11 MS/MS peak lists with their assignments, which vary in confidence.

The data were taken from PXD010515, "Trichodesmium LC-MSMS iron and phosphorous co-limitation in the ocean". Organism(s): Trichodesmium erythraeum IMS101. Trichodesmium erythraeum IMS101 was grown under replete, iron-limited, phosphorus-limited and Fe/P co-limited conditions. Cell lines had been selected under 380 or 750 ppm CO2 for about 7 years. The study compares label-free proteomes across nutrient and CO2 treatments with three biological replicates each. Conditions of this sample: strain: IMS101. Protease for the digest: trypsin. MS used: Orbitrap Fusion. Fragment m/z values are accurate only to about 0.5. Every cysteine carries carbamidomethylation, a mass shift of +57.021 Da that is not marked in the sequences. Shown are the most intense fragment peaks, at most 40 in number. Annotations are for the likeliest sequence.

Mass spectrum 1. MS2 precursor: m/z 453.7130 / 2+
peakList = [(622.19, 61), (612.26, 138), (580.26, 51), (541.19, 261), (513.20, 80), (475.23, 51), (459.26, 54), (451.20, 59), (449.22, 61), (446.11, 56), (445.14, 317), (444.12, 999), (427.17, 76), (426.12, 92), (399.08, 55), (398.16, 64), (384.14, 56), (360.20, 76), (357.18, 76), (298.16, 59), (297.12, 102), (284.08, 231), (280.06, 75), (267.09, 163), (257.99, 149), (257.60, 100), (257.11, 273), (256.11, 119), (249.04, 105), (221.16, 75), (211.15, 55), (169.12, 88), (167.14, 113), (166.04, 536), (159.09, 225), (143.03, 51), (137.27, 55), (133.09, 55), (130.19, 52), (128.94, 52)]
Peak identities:
133.09 a1
159.09 imm. W
166.04 y1
249.04 y2-H2O
267.09 y2
426.12 b3-H2O
444.12 b3
513.20 a4
541.19 b4
612.26 a5
622.19 b5-H2O
Putative IDs: {"CPWPVTF": "98%"}
Formula: C44H59N9O10S
Mass error: +1.0 ppm
Stretches of unproven order: C1-W3

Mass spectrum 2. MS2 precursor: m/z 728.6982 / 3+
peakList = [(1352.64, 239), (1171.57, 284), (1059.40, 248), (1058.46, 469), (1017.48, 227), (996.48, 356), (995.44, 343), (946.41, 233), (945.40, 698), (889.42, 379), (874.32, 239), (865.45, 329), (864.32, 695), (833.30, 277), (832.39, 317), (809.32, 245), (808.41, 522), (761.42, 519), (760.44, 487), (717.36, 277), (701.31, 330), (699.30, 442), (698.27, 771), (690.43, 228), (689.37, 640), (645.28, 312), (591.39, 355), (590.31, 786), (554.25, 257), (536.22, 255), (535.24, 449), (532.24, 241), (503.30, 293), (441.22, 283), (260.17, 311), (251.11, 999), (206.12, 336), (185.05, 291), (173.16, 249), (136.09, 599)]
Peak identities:
136.09 imm. Y
251.11 a2
260.17 y2
503.30 y5
535.24 y15^3
554.25 a5
590.31 y6
591.39 y6 iso1
689.37 y7
690.43 y7 iso1
701.31 b6-H2O
760.44 y8
832.39 b7
889.42 y9
995.44 b8
1017.48 y10
1171.57 y12-H2O
1352.64 y13
Putative IDs: {"MFGFVHLYN[Deamidated]GQEAVSSGVIK": "75%"}

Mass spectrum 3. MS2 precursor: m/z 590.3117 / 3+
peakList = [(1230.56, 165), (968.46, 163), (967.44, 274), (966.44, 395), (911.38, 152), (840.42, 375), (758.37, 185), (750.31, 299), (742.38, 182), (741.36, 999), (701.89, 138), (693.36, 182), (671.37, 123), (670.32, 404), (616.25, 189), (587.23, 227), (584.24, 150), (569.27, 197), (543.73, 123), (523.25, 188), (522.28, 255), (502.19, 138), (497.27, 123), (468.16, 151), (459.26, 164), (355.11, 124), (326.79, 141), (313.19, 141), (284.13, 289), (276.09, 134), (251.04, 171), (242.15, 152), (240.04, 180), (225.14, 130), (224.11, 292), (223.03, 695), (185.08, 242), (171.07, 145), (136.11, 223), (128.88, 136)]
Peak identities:
240.04 b2-NH3
284.13 y2
355.11 y3
468.16 y4
522.28 b5-H2O
569.27 y5
584.24 precursor-H2O^3
670.32 y6
671.37 y6 iso1
741.36 y7
742.38 y7 iso1
840.42 y8
911.38 b9-H2O
Putative IDs: {"QQSPVSSSQVATTIAHK": "99%"}
Formula: C74H125N23O27
Mass error: +1.0 ppm
Stretches of unproven order: Q1-Q9, H16-K17

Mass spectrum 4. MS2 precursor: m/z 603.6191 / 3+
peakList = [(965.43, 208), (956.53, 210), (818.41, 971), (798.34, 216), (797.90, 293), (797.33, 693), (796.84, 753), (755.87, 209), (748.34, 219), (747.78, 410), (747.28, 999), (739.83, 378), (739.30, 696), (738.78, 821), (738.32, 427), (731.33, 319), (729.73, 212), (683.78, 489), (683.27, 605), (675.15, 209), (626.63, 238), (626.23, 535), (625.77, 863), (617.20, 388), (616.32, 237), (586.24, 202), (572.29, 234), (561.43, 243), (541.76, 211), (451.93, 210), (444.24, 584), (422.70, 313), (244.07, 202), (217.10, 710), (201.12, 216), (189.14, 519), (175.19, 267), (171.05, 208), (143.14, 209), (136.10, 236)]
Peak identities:
136.10 imm. Y
175.19 y1
189.14 a2
217.10 b2
422.70 y7^2
444.24 b4 or y3
616.32 y5
625.77 b11^2 or y10^2
683.27 b12^2 or y11^2
747.28 y12^2
796.84 y13^2
956.53 y8-NH3
965.43 b8
Putative IDs: {"SEVQN[Deamidated]NYEVEGDLRR": "25%", "SEVQNN[Deamidated]YEVEGDLRR": "10%"}
Same sequence; the site is what is uncertain.

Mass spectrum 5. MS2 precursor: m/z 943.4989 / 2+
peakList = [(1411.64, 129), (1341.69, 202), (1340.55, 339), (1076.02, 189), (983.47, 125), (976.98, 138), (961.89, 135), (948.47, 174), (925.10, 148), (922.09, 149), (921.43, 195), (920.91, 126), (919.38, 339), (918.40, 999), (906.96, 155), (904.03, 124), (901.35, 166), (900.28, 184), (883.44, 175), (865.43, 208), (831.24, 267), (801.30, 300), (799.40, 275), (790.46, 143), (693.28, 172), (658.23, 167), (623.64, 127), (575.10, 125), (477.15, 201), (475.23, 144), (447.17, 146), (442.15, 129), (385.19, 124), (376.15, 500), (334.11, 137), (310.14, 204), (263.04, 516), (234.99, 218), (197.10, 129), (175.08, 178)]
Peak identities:
234.99 a2
263.04 b2
376.15 y4 or b3
447.17 a4
475.23 b4
477.15 y5
693.28 y7
918.40 y9
919.38 y9 iso1
1340.55 y13
1341.69 y13 iso1
1411.64 y14
Putative IDs: {"DFLVAPVLLPQSETN[Deamidated]GGK": "30%"}

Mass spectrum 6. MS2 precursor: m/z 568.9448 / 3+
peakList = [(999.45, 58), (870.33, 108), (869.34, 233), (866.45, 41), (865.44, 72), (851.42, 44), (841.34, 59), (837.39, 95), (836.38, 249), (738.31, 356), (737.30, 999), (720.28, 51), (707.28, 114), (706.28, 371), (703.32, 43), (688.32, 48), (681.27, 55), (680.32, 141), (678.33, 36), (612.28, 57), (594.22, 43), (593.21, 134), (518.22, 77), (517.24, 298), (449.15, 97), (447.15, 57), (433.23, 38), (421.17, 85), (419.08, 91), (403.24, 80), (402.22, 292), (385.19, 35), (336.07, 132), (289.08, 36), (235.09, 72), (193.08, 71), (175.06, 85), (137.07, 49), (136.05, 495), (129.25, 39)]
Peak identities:
136.05 imm. Y
175.06 y1
289.08 y2
385.19 y3-NH3
402.22 y3
403.24 y3 iso1
419.08 y7^2
517.24 y4
518.22 y4 iso1
593.21 b5
594.22 b5 iso1
678.33 a6
680.32 y5
681.27 y5 iso1
688.32 b6-H2O
706.28 b6
707.28 b6 iso1
720.28 y6-NH3
737.30 y6
738.31 y6 iso1
836.38 y7
837.39 y7 iso1
851.42 b7-H2O
869.34 b7
870.33 b7 iso1
999.45 y8
Putative IDs: {"KEN[Deamidated]GYLYVGYDLNR": "95%"}
Formula: C77H113N19O25
Mass error: -1.7 ppm
Stretches of unproven order: K1-Y5

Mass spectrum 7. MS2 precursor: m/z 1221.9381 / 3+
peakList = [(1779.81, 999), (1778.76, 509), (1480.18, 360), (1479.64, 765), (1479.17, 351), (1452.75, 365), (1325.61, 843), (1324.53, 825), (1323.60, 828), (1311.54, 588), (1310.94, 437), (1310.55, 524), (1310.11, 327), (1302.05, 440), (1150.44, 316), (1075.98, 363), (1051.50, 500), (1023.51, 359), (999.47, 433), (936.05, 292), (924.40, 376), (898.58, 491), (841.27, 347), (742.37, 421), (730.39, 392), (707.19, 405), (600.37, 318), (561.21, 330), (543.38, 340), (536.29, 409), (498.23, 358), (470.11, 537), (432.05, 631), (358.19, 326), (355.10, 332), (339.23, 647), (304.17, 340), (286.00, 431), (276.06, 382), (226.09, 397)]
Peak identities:
276.06 a3
286.00 b3-H2O
304.17 b3
355.10 y3-H2O
432.05 b4
536.29 y4
707.19 b6
1075.98 y17^2
1310.55 y22^2
1323.60 y10
1324.53 y10 iso1
1479.64 y25^2
1778.76 y14
Putative IDs: {"SSEQFQPQLPTSAIENQPTEKPEVWFEYVVR": "90%"}
Formula: C166H247N41O53
Mass error: +0.9 ppm
Stretches of unproven order: S1-E3, F5-Q6, P7-L9, P10-I14, E15-Q17, P18-K21, P22-E27, Y28-R31

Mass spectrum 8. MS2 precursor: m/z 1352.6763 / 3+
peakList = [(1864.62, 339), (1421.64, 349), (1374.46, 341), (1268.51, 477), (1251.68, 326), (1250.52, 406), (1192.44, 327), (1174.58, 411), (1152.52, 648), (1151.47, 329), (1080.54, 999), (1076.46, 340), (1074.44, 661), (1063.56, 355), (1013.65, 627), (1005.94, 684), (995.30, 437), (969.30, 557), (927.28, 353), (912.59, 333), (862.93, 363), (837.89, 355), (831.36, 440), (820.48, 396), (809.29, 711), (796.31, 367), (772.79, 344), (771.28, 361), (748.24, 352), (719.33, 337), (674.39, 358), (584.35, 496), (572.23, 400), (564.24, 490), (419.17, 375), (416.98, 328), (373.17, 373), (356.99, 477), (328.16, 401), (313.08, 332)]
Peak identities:
820.48 b7
831.36 y7
1074.44 y9
1076.46 y20^2
1080.54 b9
1151.47 b10
1250.52 b11
1251.68 b11 iso1
1268.51 y24^2
1374.46 y26^2
1421.64 b13
Putative IDs: {"AHQQLNQFLAVGNPDVVAAFADSLDSASIDQIEEIAEK as its M+2 isotope": "90%"}
Formula: C177H277N47O62
Stretches of unproven order: A1-Q7, F8-L9, D15-A18, A19-I29, D30-Q31, I32-K38

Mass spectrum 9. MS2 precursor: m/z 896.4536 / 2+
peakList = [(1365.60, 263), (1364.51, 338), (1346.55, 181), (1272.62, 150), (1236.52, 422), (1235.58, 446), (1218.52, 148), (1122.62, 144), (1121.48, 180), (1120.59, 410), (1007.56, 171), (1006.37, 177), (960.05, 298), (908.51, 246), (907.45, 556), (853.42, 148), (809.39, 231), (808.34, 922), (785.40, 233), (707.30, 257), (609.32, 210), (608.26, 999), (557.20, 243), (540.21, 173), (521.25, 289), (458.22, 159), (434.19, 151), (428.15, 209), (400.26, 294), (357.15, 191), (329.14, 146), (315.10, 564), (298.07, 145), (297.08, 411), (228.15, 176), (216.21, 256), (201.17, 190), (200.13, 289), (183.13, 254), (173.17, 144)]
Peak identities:
173.17 a2
183.13 b2-H2O
297.08 b3-H2O
315.10 b3
400.26 a4
428.15 b4
434.19 y4
521.25 y5
540.21 b5-NH3
557.20 b5
608.26 y6
609.32 y6 iso1
707.30 y7
808.34 y8
809.39 y8 iso1
907.45 y9
908.51 y9 iso1
1006.37 y10
1121.48 y11
1122.62 y11 iso1
1218.52 y12-NH3
1235.58 y12
1236.52 y12 iso1
1346.55 y13-H2O
1364.51 y13
1365.60 y13 iso1
Putative IDs: {"VTNIENN[Deamidated]VVTVSSGETK": "40%", "VTNIEN[Deamidated]NVVTVSSGETK": "35%"}
Same sequence; the site is what is uncertain.

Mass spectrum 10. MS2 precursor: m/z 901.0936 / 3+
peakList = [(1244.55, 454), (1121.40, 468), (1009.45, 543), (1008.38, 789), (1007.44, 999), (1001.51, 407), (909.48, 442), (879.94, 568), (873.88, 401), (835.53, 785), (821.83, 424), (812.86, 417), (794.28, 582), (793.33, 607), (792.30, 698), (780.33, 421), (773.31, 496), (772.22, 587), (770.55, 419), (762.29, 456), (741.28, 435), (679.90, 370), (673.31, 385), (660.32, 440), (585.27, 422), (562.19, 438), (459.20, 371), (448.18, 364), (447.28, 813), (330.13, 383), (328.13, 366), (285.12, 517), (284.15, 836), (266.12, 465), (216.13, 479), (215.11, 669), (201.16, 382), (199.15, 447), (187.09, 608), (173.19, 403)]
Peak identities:
187.09 a2
215.11 b2
284.15 b3-H2O
328.13 y3-H2O
447.28 y4
562.19 y5
673.31 b6
741.28 b13^2
772.22 b7
792.30 y7
1007.44 y9
1008.38 y9 iso1
1244.55 y22^2
Putative IDs: {"LTSIEEVNTEVNETISQTEDTQAK with a sodium ion in place of a proton (+21.982 Da) (unlocalised)": "40%"}

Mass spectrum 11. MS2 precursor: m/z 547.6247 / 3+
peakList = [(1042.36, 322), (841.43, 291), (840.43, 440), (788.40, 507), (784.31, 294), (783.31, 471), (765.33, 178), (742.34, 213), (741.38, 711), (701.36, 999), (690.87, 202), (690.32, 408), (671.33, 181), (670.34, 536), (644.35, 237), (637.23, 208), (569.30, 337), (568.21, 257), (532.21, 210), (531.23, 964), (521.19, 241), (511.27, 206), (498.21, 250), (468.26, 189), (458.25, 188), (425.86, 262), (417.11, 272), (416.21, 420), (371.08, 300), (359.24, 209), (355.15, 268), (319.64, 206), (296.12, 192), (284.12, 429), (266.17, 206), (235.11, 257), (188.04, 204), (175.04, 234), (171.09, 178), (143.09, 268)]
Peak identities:
188.04 a2
266.17 y2-H2O
284.12 y2
296.12 b3-NH3
355.15 y3
371.08 y7^2
468.26 y4
568.21 b6-H2O
569.30 y5
670.34 y6
671.33 y6 iso1
741.38 y7
742.34 y7 iso1
783.31 b8-H2O
784.31 b8-H2O iso1
840.43 y8
841.43 y8 iso1
Putative IDs: {"QSPVSSSQVATTIAHK": "90%"}
Formula: C69H117N21O25
Mass error: -0.4 ppm
Stretches of unproven order: Q1-Q8, H15-K16